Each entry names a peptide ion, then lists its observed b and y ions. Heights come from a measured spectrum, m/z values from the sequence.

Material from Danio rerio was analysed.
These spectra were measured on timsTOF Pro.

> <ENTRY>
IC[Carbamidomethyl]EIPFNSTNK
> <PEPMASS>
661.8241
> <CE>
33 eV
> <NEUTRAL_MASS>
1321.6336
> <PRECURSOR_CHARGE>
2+
m/z  norm. int.  assignment
261.16  3730  y(2)
274.12  4206  b(2)
362.20  3650  y(3)
403.16  9999  b(3)
449.24  2459  y(4)
516.25  3650  b(4)
563.28  5239  y(5)
613.30  2459  b(5)
710.35  3095  y(6)
807.40  9999  y(7)
874.41  2301  b(7)
920.48  2380  y(8)
1049.53  873  y(9)

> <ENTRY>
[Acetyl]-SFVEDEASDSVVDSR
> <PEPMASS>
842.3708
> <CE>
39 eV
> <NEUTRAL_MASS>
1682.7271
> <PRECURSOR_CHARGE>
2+
m/z  norm. int.  assignment
262.15  2719  y(2)
277.12  4780  b(2)
376.19  9999  b(3)
377.18  3750  y(3)
476.25  5956  y(4)
505.23  6835  b(4)
575.31  4926  y(5)
620.26  5737  b(5)
662.35  6616  y(6)
749.30  4411  b(6)
777.37  2573  y(7)
820.34  735  b(7)
864.41  7353  y(8)
907.37  1617  b(8)
935.44  2427  y(9)
1064.49  1323  y(10)
1109.43  1838  b(10)
1179.51  2500  y(11)
1307.56  1765  b(12)
1308.56  4484  y(12)

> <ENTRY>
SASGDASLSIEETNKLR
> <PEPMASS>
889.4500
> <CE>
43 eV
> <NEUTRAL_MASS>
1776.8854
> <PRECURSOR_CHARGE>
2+
m/z  norm. int.  assignment
288.20  2098  y(2)
303.13  1482  b(4)
416.30  2098  y(3)
418.16  2900  b(5)
489.19  2593  b(6)
576.23  617  b(7)
631.39  1852  y(5)
689.31  2098  b(8)
760.43  2407  y(6)
776.34  741  b(9)
889.43  4321  b(10)
889.47  9999  y(7)
1002.56  679  y(8)
1018.47  679  b(11)
1089.59  2469  y(9)
1202.67  1296  y(10)
1289.71  555  y(11)
1360.74  555  y(12)

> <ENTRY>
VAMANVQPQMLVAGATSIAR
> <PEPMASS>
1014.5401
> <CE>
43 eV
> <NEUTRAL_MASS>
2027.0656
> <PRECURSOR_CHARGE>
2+
m/z  norm. int.  assignment
302.15  4467  b(3)
359.24  5107  y(3)
373.19  1064  b(4)
446.27  2127  y(4)
487.23  9999  b(5)
547.32  4467  y(5)
586.30  2021  b(6)
618.36  2873  y(6)
675.38  3510  y(7)
714.36  8193  b(7)
746.42  5639  y(8)
811.41  1170  b(8)
845.48  2234  y(9)
958.57  2766  y(10)
1314.72  1915  y(13)
1442.78  2553  y(14)

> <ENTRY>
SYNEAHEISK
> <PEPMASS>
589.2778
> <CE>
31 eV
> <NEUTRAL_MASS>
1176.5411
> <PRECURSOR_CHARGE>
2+
m/z  norm. int.  assignment
234.14  1656  y(2)
251.10  2485  b(2)
347.23  2367  y(3)
365.15  592  b(3)
476.27  2071  y(4)
494.19  3432  b(4)
565.23  2190  b(5)
613.33  4023  y(5)
684.37  9999  y(6)
702.28  2959  b(6)
813.41  3195  y(7)
831.33  3254  b(7)
927.45  4675  y(8)
944.41  1183  b(8)
1031.44  3491  b(9)

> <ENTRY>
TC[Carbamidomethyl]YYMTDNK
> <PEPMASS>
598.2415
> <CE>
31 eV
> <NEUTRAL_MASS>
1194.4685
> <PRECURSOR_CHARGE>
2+
m/z  norm. int.  assignment
261.16  4660  y(2)
262.09  9999  b(2)
376.18  2780  y(3)
425.15  4587  b(3)
477.23  8271  y(4)
588.21  3156  b(4)
608.27  8271  y(5)
771.33  3608  y(6)
934.40  3532  y(7)
1094.43  902  y(8)

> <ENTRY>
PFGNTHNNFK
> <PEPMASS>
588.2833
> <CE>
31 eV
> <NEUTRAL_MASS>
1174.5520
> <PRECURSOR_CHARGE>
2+
m/z  norm. int.  assignment
245.13  6664  b(2)
294.18  3117  y(2)
302.15  4731  b(3)
408.22  7309  y(3)
416.19  2580  b(4)
517.24  4838  b(5)
522.27  3654  y(4)
654.30  2365  b(6)
659.33  4624  y(5)
760.37  4194  y(6)
768.34  968  b(7)
874.42  3225  y(7)
882.39  3332  b(8)
931.44  9999  y(8)
1029.45  2688  b(9)
1078.51  2365  y(9)

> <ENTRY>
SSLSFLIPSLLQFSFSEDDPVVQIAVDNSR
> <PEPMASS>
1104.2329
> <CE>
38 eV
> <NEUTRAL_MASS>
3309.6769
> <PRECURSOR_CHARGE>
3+
m/z  norm. int.  assignment
288.16  7299  b(3)
375.19  2063  b(4)
491.22  5239  y(4)
590.29  3967  y(5)
599.33  4760  y(11)²⁺
635.34  4602  b(6)
661.33  1587  y(6)
748.42  2063  b(7)
774.41  4919  y(7)
822.40  9999  y(15)²⁺
902.47  7143  y(8)
932.51  5239  b(9)
939.45  2063  y(17)²⁺
1001.54  6664  y(9)
1045.59  6664  b(10)
1077.01  3967  y(19)²⁺
1133.55  2856  y(20)²⁺
1197.66  4284  y(11)
1282.14  6664  y(23)²⁺
1338.68  7934  y(24)²⁺
1427.71  2063  y(13)

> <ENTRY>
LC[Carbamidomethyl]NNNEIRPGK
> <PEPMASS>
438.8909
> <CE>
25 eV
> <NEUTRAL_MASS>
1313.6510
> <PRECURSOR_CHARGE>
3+
m/z  norm. int.  assignment
274.12  4069  b(2)
285.69  6625  y(5)²⁺
301.19  4533  y(3)
350.21  5346  y(6)²⁺
407.23  5463  y(7)²⁺
457.29  5932  y(4)
502.21  4650  b(4)
521.28  1279  y(9)²⁺
570.37  9999  y(5)
584.78  3139  b(10)²⁺
601.29  6625  y(10)²⁺
699.41  9066  y(6)
745.29  2673  b(6)
813.46  9765  y(7)
927.50  1163  y(8)
1041.54  4187  y(9)

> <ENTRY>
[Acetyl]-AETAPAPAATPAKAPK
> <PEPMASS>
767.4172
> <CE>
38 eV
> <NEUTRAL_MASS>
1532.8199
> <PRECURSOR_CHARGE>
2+
m/z  norm. int.  assignment
243.10  4958  b(2)
315.20  3139  y(3)
344.15  2893  b(3)
415.18  6279  b(4)
443.30  1983  y(4)
512.24  5205  b(5)
583.27  1817  b(6)
611.39  9999  y(6)
680.33  744  b(7)
712.44  5620  y(7)
751.36  3056  b(8)
783.47  4711  y(8)
854.51  3222  y(9)
951.56  8344  y(10)
1022.60  2231  y(11)
1119.65  6611  y(12)
1190.69  744  y(13)
1290.67  826  b(14)
1291.74  826  y(14)

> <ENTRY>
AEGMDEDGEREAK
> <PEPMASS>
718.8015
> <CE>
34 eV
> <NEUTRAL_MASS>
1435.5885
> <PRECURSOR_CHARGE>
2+
m/z  norm. int.  assignment
218.15  4314  y(2)
258.11  9999  b(3)
503.29  1765  y(4)
504.18  8036  b(5)
633.22  1960  b(6)
689.36  5688  y(6)
748.25  2549  b(7)
804.38  4314  y(7)
933.43  3725  y(8)
1048.45  4707  y(9)
1219.45  5488  b(11)
1236.52  1765  y(11)

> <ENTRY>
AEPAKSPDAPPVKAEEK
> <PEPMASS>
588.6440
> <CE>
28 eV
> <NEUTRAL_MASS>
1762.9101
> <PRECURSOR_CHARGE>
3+
m/z  norm. int.  assignment
201.09  2824  b(2)
276.16  5112  y(2)
341.18  448  b(7)²⁺
352.20  3811  y(6)²⁺
369.18  2331  b(4)
400.73  1256  y(7)²⁺
405.20  942  y(3)
434.21  2197  b(9)²⁺
449.26  9999  y(8)²⁺
476.24  1838  y(4)
482.74  2824  b(10)²⁺
484.77  5200  y(9)²⁺
497.27  1659  b(5)
531.27  2331  b(11)²⁺
542.29  1614  y(10)²⁺
584.30  1704  b(6)
590.81  1972  y(11)²⁺
604.33  2376  y(5)
634.33  3945  y(12)²⁺
644.85  1704  b(13)²⁺
698.38  1031  y(13)²⁺
703.40  4575  y(6)
733.90  4260  y(14)²⁺
782.42  7621  y(15)²⁺
796.38  1838  b(8)
800.45  5786  y(7)
867.42  4350  b(9)
897.50  3183  y(8)
968.54  583  y(9)
1083.57  807  y(10)
1160.59  1704  b(12)
1180.62  986  y(11)
1267.65  1031  y(12)